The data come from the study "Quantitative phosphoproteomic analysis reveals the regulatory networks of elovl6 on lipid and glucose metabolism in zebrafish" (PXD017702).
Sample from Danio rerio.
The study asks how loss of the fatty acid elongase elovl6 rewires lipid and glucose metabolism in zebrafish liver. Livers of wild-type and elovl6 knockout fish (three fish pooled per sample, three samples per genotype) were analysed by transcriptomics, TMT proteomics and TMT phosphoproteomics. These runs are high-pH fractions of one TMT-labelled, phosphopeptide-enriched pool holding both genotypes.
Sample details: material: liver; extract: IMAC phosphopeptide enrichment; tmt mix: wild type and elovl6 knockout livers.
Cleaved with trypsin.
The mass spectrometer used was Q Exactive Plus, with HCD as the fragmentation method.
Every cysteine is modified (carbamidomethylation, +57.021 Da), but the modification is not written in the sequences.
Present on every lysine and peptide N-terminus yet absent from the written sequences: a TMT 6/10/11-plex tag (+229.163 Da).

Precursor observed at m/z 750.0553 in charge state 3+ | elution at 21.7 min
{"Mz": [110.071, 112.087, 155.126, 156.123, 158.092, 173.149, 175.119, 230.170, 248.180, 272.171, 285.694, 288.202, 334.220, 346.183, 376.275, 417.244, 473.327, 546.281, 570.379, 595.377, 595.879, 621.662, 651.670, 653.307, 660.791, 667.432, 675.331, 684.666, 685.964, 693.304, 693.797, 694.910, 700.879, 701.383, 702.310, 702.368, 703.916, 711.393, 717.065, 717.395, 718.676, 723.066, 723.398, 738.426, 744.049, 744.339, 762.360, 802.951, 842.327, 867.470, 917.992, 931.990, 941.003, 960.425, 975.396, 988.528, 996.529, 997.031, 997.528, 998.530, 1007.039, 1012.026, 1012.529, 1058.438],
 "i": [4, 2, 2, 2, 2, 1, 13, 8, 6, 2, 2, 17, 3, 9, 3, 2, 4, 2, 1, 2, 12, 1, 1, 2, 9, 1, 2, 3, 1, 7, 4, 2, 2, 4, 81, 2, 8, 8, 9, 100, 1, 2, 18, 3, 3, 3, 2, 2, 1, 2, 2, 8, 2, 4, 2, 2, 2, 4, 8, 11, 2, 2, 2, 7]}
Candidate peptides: {"KMKDTDS[Phospho]EEEIR": "80%", "KMKDT[Phospho]DSEEEIR": "15%"}
Species: Danio rerio
Neutral mass: 2247.144 Da
Annotated peaks (top candidate):
prec-H3PO4^3: 717.395
y2: 288.202
y1: 175.119
b4^2: 595.879
b10-H3PO4^2: 931.990
cleaved tag: 230.170
b6^2: 703.916
y8-H3PO4: 960.425
prec-H2O^3: 744.049
b7-H3PO4^2: 738.426
y5: 675.331
y3: 417.244
b11-H3PO4^2: 988.528
imm. R-NH3: 112.087
y4: 546.281
b9-H3PO4^2: 867.470
b8-H3PO4^2: 802.951
y1-NH3: 158.092
b6-H2O^2: 694.910
y6: 842.327